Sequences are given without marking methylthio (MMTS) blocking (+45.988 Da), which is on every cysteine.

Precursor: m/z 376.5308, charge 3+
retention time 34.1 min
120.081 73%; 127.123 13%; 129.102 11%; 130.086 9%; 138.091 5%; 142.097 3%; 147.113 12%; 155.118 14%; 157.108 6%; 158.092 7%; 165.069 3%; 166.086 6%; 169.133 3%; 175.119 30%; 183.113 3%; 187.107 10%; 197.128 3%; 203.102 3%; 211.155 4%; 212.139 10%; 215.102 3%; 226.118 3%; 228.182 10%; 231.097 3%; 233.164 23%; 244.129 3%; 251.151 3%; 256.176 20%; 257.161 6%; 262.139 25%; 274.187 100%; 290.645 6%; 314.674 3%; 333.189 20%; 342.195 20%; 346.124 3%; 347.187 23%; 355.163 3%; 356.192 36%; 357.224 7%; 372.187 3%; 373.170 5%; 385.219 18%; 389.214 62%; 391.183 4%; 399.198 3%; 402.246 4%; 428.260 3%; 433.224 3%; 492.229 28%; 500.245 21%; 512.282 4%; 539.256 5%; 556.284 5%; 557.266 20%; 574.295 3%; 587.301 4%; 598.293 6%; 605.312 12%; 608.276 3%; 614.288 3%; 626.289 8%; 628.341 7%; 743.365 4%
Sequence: RVEDGS[Dehydrated]LDVR
Assignment confidence: 0.90
PTMs: dehydration on S6
Chemical formula: C46H78N16O17
Matched intensity: 58%
Bond coverage: 8 of 9
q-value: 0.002
Measured neutral mass: 1126.571 Da
Residues the ladder does not order: R1-V2
Interpreted peaks:
120.081  b2-NH3++
155.118  int. S[Dehydrated]L-CO
157.108  y1-H2O
158.092  y1-NH3
175.119  y1
183.113  int. S[Dehydrated]L
187.107  int. DV-CO
215.102  int. DV
228.182  a2
256.176  b2
257.161  y2-NH3
274.187  y2
314.674  y6++
355.163  int. DGS[Dehydrated]L
357.224  a3
372.187  y7++
385.219  b3
389.214  y3
500.245  b4
539.256  b5-H2O
557.266  b5
598.293  a6
608.276  b6-H2O
626.289  b6
628.341  y6
743.365  y7

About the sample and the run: The sample was prepared from Marchantia polymorpha. Proteins were proteolysed with trypsin. Instrument used: Orbitrap Exploris 480. Fragmentation used: HCD.